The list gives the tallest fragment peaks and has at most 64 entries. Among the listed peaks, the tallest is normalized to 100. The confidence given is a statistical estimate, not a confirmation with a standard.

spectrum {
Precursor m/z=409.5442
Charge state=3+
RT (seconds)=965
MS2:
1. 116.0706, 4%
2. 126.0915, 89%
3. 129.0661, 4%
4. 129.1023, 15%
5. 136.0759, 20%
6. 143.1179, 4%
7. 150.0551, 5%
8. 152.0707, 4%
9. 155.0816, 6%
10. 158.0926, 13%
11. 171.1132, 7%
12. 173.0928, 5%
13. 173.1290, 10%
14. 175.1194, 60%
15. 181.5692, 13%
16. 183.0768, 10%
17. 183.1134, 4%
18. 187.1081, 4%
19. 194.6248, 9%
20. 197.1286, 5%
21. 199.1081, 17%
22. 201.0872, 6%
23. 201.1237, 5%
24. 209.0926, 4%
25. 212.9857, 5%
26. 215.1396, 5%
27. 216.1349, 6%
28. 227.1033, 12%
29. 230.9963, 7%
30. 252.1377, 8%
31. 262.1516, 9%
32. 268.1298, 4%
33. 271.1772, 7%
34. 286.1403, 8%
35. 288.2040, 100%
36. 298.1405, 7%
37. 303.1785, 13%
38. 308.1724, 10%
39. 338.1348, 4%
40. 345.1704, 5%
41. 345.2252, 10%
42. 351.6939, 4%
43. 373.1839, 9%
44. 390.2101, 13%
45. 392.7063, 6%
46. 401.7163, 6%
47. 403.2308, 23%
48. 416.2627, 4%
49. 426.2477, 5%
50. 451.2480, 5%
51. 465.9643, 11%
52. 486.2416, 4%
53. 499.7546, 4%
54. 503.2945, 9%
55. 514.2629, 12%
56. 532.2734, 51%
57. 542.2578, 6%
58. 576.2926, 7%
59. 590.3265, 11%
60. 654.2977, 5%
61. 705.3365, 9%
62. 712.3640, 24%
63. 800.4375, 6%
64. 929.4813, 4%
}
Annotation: [(175.1194, "y1"), (345.2252, "y2"), (800.4375, "y6"), (929.4813, "y7"), (201.0872, "b2"), (298.1405, "b3"), (158.0926, "y1-NH3"), (183.0768, "b2-H2O"), (173.0928, "a2"), (126.0915, "imm. K(ac)-NH3"), (143.1179, "imm. K(ac)")]
Candidates:
1) [+42.0106]-SAPEAQQQK[+42.0106]R: 95%
Elemental formula: C50H83N17O19; Theoretical neutral mass: 1225.6051 Da; Intensity explained: 27%; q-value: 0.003; Protein match: Small ribosomal subunit protein uS5 (RPS2, P25443); Location: 2-11; Taxon: Saccharomyces cerevisiae; Precursor neutral mass: 1225.611 Da; Residues the ladder does not order: S1-A2, A5-Q8

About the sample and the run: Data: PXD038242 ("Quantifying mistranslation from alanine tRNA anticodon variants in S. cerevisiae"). The sample analysed here came from Saccharomyces cerevisiae. Sample details: material: cells; medium: medium lacking leucine and uracil. Proteolysis was carried out with trypsin. Run on Orbitrap Eclipse, fragmented with HCD.